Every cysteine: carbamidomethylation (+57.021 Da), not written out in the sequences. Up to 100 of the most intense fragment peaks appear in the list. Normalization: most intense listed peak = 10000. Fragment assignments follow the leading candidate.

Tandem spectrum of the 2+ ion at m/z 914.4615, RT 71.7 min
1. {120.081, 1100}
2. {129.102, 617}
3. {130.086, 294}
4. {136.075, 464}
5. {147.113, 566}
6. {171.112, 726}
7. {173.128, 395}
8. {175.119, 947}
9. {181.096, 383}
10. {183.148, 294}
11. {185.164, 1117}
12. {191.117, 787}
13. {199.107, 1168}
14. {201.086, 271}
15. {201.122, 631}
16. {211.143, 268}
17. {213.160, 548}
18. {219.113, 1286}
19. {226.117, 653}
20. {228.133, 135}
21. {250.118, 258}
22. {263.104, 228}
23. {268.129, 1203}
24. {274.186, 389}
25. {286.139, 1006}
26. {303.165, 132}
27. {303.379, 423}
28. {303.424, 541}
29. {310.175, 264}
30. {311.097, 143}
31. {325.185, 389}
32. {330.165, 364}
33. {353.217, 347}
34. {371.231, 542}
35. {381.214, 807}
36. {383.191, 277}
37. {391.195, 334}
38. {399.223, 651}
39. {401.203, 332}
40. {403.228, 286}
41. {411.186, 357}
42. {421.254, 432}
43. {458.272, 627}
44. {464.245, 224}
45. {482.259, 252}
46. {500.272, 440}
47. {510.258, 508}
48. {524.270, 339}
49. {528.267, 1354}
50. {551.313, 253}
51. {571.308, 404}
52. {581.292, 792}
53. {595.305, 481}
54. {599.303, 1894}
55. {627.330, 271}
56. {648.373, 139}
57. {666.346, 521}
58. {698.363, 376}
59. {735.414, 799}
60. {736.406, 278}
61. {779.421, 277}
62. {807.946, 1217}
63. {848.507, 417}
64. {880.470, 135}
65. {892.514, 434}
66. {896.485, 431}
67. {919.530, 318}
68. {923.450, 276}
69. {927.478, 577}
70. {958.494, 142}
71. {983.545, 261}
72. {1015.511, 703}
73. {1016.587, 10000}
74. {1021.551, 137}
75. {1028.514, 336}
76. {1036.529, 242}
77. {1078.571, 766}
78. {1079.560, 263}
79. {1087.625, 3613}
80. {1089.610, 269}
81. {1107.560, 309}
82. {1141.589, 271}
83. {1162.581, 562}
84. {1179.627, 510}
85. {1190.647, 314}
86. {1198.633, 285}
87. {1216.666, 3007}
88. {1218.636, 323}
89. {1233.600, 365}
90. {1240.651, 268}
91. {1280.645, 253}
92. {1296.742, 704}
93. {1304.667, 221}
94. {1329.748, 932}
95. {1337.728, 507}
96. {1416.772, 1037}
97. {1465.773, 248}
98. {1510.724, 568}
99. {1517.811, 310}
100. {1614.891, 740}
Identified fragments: 120.081 [immonium F], 129.102 [y1-18], 130.086 [y1-17], 136.075 [immonium Y], 147.113 [y1], 191.117 [a2], 219.113 [b2], 310.175 [y2], 551.313 [y4], 666.346 [y5], 698.363 [y12(2+)], 779.421 [y6], 892.514 [y7], 1021.551 [y8], 1078.571 [y9], 1179.627 [y10], 1510.724 [y13]
Suggested sequence: AFVDDTTGELLDQLYK
Assignment confidence: 90%
Modified residues: none; Theoretical neutral mass: 1826.8938 Da; Mass error: +8.0 ppm; Backbone bonds with an ion: 12 of 15; Source protein: Tumor necrosis factor alpha-induced protein 8 (TNFAIP8, A0A2B4SDD2); Order taken from the database: A1-F2, D5-T6, Q13-L14

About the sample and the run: Proteolysis: trypsin. Fragmented using HCD.